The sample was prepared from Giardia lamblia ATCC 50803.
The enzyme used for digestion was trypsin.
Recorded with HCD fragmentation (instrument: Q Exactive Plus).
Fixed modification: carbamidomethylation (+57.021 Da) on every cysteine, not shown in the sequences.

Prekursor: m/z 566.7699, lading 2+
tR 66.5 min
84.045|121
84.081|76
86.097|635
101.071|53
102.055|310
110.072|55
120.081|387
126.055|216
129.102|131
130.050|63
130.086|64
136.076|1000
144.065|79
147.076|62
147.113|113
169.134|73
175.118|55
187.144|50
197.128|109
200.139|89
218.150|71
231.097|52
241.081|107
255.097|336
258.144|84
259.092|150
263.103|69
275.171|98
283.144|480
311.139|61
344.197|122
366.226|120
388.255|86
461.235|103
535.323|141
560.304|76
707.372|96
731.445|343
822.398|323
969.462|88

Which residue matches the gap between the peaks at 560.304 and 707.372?
For a gap of 147.068, the match is phenylalanine (F), with residue mass 147.068.

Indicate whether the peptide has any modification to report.
No.

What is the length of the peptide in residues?
The peptide is 9 residues long.

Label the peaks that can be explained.
84.05: immonium E-H2O
84.08: immonium K-NH3
102.06: immonium E
120.08: immonium F
129.10: y1-H2O
130.09: y1-NH3
136.08: immonium Y
147.11: y1
200.14: y2-H2O
218.15: y2
263.10: int(FD)
283.14: a2
311.14: b2
461.24: y4
560.30: y5
707.37: y6
822.40: y7
969.46: y8

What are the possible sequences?
YFDFVNEAK
Probability: 0.99
Runners-up: nothing close

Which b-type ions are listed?
b2.